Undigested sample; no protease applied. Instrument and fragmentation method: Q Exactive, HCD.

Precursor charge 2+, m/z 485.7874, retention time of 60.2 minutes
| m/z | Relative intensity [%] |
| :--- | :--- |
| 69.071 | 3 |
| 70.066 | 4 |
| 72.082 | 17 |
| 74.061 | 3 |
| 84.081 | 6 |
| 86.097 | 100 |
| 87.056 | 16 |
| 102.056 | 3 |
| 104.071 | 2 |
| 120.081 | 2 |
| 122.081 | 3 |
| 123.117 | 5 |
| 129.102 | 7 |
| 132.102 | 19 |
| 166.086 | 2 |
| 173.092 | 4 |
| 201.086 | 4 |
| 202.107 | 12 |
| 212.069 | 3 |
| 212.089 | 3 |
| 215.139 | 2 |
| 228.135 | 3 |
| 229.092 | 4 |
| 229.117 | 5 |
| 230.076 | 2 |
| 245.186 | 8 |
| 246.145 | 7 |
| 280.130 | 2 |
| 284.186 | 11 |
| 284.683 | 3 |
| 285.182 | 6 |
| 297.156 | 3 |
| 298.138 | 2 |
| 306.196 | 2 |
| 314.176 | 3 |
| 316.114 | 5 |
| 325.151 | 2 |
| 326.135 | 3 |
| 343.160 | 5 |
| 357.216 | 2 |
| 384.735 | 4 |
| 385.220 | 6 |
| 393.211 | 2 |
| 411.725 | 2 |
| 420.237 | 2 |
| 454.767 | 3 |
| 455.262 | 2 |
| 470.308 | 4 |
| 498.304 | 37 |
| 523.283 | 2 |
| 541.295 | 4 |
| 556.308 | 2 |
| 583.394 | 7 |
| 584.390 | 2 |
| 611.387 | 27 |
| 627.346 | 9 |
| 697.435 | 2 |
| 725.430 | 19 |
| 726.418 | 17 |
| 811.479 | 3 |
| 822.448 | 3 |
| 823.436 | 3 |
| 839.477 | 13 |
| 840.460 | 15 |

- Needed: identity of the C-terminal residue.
  Residue: leucine or isoleucine (L/I).

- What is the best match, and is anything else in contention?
  REVLINNI
Estimated probability: 98%
Lower-ranked matches: none

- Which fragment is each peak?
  {"72.082": "V immonium", "86.097": "L/I immonium", "87.056": "N immonium", "102.056": "E immonium", "132.102": "y1", "228.135": "y2-H2O", "229.092": "internal NN", "229.117": "y2-NH3", "246.145": "y2", "306.196": "b5²⁺", "343.160": "y3-NH3", "385.220": "b3", "411.725": "b7-NH3²⁺", "420.237": "b7²⁺", "455.262": "y4-H2O", "470.308": "a4", "498.304": "b4", "583.394": "a5", "611.387": "b5", "697.435": "a6", "725.430": "b6", "811.479": "a7", "822.448": "b7-NH3", "839.477": "b7"}

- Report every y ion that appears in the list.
  y1 and y2.

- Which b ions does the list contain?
  b3, b4, b5, b6 and b7.

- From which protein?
  Eukaryotic translation initiation factor 2 subunit 1 (EIF2S1, P05198), residues 173 to 180.